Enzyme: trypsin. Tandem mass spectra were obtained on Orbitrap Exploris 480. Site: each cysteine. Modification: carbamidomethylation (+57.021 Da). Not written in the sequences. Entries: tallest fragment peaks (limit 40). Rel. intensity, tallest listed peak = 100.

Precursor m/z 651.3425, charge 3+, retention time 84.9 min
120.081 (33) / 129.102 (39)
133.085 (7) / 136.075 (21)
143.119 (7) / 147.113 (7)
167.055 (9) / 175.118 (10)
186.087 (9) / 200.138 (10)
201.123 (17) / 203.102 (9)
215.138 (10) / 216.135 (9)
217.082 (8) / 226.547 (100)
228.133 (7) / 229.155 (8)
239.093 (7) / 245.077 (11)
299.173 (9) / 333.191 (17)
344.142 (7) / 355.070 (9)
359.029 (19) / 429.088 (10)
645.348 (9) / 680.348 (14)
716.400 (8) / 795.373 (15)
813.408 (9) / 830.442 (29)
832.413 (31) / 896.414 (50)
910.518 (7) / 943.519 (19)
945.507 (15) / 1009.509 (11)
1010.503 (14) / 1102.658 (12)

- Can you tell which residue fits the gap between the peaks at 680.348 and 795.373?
  Gap: 115.025 | Match: aspartate (D) | Residue mass: 115.027

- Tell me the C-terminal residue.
  K, that is, lysine.

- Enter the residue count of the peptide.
  17 amino acid residues.

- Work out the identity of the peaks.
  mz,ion
147.113,y1
333.191,y2
680.348,y5
795.373,y6
896.414,y7
1009.509,y8
216.135,b2
645.348,b6
716.400,b7
830.442,b8
943.519,b9
129.102,y1-H2O
945.507,y8-CH4SO
299.173,b3-H2O
813.408,b8-NH3

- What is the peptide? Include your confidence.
  SKTTNLANLITDSM(ox)LWK
Confidence: very strong

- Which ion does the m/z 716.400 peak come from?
  The signal at m/z 716.400 corresponds to b7, namely the first 7 residues (SKTTNLA), charge 1+.

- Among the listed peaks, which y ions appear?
  y1, y2, y5, y6, y7 and y8.